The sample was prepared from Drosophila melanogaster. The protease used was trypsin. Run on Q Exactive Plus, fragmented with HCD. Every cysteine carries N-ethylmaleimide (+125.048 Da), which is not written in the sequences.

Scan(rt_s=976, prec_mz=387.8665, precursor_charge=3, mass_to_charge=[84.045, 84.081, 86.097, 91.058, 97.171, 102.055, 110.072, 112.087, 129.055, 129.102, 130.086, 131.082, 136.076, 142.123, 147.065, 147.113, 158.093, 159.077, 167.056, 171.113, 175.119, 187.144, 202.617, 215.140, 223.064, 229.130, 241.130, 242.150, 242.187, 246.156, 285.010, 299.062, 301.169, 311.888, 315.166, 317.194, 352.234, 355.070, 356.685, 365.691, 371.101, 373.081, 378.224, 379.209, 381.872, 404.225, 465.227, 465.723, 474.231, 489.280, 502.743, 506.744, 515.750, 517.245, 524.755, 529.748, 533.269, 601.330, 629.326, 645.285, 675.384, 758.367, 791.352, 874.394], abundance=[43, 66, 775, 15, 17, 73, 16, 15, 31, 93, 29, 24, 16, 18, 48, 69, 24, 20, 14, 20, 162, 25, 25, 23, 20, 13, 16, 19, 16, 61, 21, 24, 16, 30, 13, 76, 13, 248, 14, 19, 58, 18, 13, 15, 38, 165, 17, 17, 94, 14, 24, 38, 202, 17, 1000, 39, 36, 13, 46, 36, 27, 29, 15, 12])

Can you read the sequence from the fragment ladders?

The precursor appears at m/z 387.8665 with charge 3+; its neutral mass is 1160.578 Da.

Series: y; read from: C-terminus; start: water plus a proton (19.018):
y1 175.119: +156.101 = R
y2 246.156: +71.037 = A
y3 317.194: +71.038 = A
y4 404.225: +87.031 = S
y5 533.269: +129.044 = E
y7 791.352: +258.083 = perhaps E + E
How far from the last y ion to MH+? 370.23 = an unread stretch

b ladder, starting at 1.007 for a proton, read from the N-terminus:
b2 215.140: +214.133 = a gap, perhaps L/I + T
b ion 629.326: +414.186 = an unread stretch
b ion 758.367: +129.041 = E

The complement of y 791.352 lies 156.10 from b 215.140: R

Putting the steps together: [214.133]R[258.083]ESAAR. This is not a full sequence.

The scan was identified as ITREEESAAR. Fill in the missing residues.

214.133: IT, 214.132 by calculation
258.083: EE, 258.085 by calculation
Total: 1160.579 Da calculated, 1160.578 Da from the precursor.

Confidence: 99%
Assignments: 175.12 y1; 246.16 y2; 317.19 y3; 404.23 y4; 202.62 y4(2+); 533.27 y5; 791.35 y7; 474.23 y8(2+); 524.76 y9(2+); 215.14 b2; 629.33 b5; 315.17 b5(2+); 758.37 b6; 158.09 y1-17; 229.13 y2-17; 645.29 y6-17; 465.23 y8-18(2+); 465.72 y8-17(2+); 515.75 y9-18(2+); 187.14 a2; 601.33 a5; 131.08 SA-28 internal; 159.08 SA internal; 84.05 Imm-E-18; 86.10 Imm-L/I; 102.06 Imm-E; 112.09 Imm-R-17